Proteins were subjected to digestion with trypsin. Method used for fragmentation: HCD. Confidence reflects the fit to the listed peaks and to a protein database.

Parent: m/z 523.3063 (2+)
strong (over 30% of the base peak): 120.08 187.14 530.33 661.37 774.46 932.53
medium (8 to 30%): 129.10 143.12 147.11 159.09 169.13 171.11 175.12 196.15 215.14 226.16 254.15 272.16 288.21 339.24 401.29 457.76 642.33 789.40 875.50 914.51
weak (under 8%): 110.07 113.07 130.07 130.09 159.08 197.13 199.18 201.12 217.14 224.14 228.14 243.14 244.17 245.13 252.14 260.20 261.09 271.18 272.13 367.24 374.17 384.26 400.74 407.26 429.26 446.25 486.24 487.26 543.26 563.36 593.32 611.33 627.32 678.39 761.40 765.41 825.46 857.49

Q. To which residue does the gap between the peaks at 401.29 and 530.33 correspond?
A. The interval measures 129.04 and matches glutamate (E), residue mass 129.04.

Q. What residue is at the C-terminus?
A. Arginine, symbol R.

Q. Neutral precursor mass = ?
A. M = (m/z − 1.00728) × 2 = 1044.598 Da.

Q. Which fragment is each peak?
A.
143.12 → a2
159.08 → internal-GT
171.11 → b2
175.12 → y1
187.14 → internal-TL-CO
197.13 → internal-TL-H2O
215.14 → internal-TL
217.14 → internal-LM-CO
243.14 → internal-EL
244.17 → a3
245.13 → internal-LM
254.15 → b3-H2O
261.09 → internal-ME
271.18 → y2-NH3
272.16 → b3
288.21 → y2
367.24 → b4-H2O
374.17 → internal-LME
384.26 → y3-NH3
401.29 → y3
457.76 → y8-H2O++
487.26 → internal-LMEL
530.33 → y4
627.32 → b6-H2O
661.37 → y5
774.46 → y6
857.49 → y7-H2O
875.50 → y7
914.51 → y8-H2O
932.53 → y8

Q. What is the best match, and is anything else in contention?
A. IGTLMELIR - 99%